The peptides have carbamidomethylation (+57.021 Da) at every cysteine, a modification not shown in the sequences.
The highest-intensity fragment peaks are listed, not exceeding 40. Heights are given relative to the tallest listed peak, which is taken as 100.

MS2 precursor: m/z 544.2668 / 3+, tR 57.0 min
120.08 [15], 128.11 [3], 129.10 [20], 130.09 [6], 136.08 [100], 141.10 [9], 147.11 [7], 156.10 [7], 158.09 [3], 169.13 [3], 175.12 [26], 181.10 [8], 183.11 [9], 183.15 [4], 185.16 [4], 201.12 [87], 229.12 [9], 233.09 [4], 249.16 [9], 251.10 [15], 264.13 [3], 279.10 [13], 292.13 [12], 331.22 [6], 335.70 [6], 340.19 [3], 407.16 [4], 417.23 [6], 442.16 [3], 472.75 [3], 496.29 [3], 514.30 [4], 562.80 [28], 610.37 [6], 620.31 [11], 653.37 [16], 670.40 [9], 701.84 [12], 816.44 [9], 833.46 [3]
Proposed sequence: DLYDYQYPIERR
Certainty: 0.99
PTMs: none
Molecular formula: C74H107N19O23
Monoisotopic mass: 1629.7787 Da
Backbone bonds with an ion: 7 of 11
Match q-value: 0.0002
Order not fixed by the main ion series: D1-L2, Y5-Q6, P8-E10
Matched peaks: 175.12 [y1] | 331.22 [y2] | 670.40 [y5] | 335.70 [y5²⁺] | 833.46 [y6] | 417.23 [y6²⁺] | 562.80 [y8²⁺] | 620.31 [y9²⁺] | 701.84 [y10²⁺] | 229.12 [b2] | 158.09 [y1-NH3] | 653.37 [y5-NH3] | 816.44 [y6-NH3] | 472.75 [y7-NH3²⁺] | 201.12 [a2] | 251.10 [YD-CO internal] | 264.13 [YQ-CO internal] | 279.10 [YD internal] | 292.13 [YQ internal] | 340.19 [PIE internal] | 407.16 [DYQ internal] | 442.16 [YDY internal] | 496.29 [PIER internal] | 136.08 [Y immonium]

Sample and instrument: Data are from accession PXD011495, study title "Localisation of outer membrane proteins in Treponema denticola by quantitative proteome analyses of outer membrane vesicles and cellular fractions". Source organism: Treponema denticola ATCC 35405. Recorded for this sample: strain: ATCC 35405. Enzyme used for proteolysis: trypsin. Spectra were acquired on Q Exactive.